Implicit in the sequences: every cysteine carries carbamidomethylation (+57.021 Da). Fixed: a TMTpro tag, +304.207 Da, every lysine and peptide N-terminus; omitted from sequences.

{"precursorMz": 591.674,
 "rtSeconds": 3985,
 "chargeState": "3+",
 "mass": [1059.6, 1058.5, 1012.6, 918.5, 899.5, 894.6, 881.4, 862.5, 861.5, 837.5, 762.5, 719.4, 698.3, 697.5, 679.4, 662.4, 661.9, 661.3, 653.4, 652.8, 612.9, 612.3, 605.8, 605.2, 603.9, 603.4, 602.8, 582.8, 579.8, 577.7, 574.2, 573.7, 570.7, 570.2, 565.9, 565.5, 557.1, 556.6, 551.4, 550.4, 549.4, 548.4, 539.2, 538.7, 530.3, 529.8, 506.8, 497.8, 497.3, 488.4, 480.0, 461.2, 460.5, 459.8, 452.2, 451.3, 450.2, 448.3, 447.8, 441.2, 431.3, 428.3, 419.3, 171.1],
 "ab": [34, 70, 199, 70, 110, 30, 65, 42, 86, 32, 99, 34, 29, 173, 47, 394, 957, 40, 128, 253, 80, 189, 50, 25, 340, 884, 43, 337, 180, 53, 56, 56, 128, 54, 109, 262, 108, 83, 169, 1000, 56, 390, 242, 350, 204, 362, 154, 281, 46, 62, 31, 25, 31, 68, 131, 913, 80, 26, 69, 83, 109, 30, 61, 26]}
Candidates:
#1 AAADEVGGTFVK	99%
Intensity explained: 60% | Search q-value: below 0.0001 | Protein match: Short-chain dehydrogenase/reductase in hypothetical Actinobacterial gene cluster (KY5_1406c, A0A291Q4N2)
Ions assigned: y2+ = 550.4; b11++ = 661.9; y1+ = 451.3; b10-H2O++ = 603.4; b9-H2O++ = 529.8; b9++ = 538.7; b11-H2O++ = 652.8; b10++ = 612.3; y3+ = 697.5; y2+ 13C = 551.4; y7++ = 506.8; y1+ 13C = 452.2; y8++ = 570.7; b6++ = 431.3; b5+ = 762.5; b6+ = 861.5; b9-H2O+ = 1058.5; b7+ = 918.5; b7++ = 459.8; b8++ = 488.4; a2+ = 419.3; y3-H2O+ = 679.4; b6+ 13C = 862.5; b9-H2O+ 13C = 1059.6; y5-H2O+ = 837.5; y5++ = 428.3; y6-H2O+ = 894.6; y3+ 13C = 698.3

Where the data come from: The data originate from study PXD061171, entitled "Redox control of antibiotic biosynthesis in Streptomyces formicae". Sample source (organism): Streptomyces formicae. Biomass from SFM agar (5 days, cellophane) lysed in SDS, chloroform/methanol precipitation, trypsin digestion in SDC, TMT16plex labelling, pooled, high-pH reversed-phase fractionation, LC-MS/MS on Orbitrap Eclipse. Sample conditions: material: whole-cell biomass; medium: SFM agar; time: 5 days growth. enzyme=trypsin. MS/MS on Orbitrap Eclipse, fragmentation by CID. Low-resolution MS/MS; allow 0.5 m/z on fragment masses.